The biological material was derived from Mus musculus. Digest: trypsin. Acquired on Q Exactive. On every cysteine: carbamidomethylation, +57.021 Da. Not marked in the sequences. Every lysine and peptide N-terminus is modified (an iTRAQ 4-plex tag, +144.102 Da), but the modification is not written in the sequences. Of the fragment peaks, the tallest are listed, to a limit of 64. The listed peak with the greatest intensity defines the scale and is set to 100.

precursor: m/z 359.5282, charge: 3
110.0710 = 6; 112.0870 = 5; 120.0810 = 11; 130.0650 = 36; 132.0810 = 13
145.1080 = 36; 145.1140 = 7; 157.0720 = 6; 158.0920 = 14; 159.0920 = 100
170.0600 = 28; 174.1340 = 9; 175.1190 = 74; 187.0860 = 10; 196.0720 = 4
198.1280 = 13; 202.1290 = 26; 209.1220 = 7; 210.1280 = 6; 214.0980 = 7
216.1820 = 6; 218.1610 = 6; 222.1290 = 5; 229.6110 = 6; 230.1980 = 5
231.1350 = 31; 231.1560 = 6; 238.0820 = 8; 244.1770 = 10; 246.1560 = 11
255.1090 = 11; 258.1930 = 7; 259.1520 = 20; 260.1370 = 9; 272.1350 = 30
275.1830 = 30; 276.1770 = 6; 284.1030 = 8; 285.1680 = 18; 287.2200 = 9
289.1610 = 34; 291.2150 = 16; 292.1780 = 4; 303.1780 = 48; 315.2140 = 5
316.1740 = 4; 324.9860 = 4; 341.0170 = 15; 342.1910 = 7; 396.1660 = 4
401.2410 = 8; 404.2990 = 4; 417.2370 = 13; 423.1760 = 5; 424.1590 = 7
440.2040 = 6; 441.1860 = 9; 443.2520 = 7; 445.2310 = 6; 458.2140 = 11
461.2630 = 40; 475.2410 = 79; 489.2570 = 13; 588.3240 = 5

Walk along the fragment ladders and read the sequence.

The precursor appears at m/z 359.5282 with charge 3+; its neutral mass is 1075.563 Da.

y-ion series, C-terminus onward, starting at 19.018 (water plus a proton):
y1 175.1190: +156.1012 = R
y2 289.1610: +114.0420 = N
y3 475.2410: +186.0800 = W
y4 588.3240: +113.0830 = L/I
From the end of the y ladder to the whole peptide (MH+): 488.25 = an unread stretch

Reading from the N-terminal end, the b series starts at a proton (1.007):
b1 202.1290: +201.1217 = G with the terminal +144.10
b2 303.1780: +101.0490 = T
b3 489.2570: +186.0790 = W

Match: GTWIWNR, calculated mass 1075.568 Da. Telling L from I takes more than these masses.

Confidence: very strong, 98%
Fragment matches: y(1) (175.1190) | y(2) (289.1610) | y(3) (475.2410) | y(4) (588.3240) | b(1) (202.1290) | b(2) (303.1780) | b(3) (489.2570) | y(1)-NH3 (158.0920) | y(2)-NH3 (272.1350) | y(3)-NH3 (458.2140) | y(3)-NH3^2 (229.6110) | b(2)-H2O (285.1680) | a(1) (174.1340) | a(2) (275.1830) | a(3) (461.2630) | imm. R-NH3 (112.0870) | imm. W (159.0920) | intact tag (145.1080)